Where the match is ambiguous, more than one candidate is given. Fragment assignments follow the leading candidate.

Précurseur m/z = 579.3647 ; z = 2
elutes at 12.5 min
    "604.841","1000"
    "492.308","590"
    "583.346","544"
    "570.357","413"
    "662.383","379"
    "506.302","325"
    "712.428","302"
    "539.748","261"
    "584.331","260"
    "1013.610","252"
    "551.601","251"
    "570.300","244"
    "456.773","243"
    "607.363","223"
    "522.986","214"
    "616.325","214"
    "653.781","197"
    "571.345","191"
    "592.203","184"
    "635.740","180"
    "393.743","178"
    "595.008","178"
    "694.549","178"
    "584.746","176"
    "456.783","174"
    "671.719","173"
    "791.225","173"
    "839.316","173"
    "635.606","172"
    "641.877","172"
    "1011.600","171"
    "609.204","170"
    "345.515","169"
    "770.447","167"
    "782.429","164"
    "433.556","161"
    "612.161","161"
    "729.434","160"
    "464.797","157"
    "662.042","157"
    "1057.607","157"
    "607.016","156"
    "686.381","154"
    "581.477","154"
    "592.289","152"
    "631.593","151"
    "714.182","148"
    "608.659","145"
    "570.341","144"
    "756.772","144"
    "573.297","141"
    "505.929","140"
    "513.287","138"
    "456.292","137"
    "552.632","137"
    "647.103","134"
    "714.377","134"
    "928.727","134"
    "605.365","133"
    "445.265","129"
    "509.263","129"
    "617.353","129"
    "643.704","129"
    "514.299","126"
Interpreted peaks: 513.29 b4; 584.33 b5; 712.43 b6; 456.77 b8²⁺; 1011.60 b9; 506.30 b9²⁺; 456.78 y8-H2O²⁺; 782.43 b7-NH3; 570.36 parent-H2O²⁺
First choice: ARWVAKSLVK
P(correct): 80%
Precursor neutral mass: 1156.715 Da

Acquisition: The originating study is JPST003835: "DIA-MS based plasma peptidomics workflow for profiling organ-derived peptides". The sample was obtained from Mus musculus. Recorded for this sample: material: liver; extract: endogenous peptide extract. Peptides analyzed as is, no protease digest. Measurements were performed with timsTOF HT as the instrument.